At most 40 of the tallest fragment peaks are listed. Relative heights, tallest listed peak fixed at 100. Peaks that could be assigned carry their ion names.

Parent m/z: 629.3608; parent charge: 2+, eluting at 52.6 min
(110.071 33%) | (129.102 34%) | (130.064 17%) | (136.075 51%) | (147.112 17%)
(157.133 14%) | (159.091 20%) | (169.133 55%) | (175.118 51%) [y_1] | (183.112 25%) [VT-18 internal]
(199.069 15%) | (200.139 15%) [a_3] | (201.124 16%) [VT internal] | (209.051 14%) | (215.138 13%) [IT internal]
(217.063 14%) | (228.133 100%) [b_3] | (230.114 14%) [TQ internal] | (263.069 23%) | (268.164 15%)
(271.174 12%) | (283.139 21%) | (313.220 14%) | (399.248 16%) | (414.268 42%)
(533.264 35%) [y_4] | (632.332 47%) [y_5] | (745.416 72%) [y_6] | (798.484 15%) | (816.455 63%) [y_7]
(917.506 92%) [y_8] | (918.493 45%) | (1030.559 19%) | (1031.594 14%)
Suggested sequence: AGVITAIVTQER [99%]
PTMs: none
Calculated monoisotopic mass: 1256.7089 Da
Precursor mass error: -1.4 ppm
Explained intensity: 51%
Backbone bonds with an ion: 7 of 11
Protein: 3-deoxy-D-manno-octulosonate 8-phosphate phosphatase KdsC (kdsC, A0A0K2GFY2)
Order not fixed by the main ion series: A1-V3, T9-E11

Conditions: The sample is from Nitrospira moscoviensis. For digestion, trypsin was used. Instrument = Q Exactive.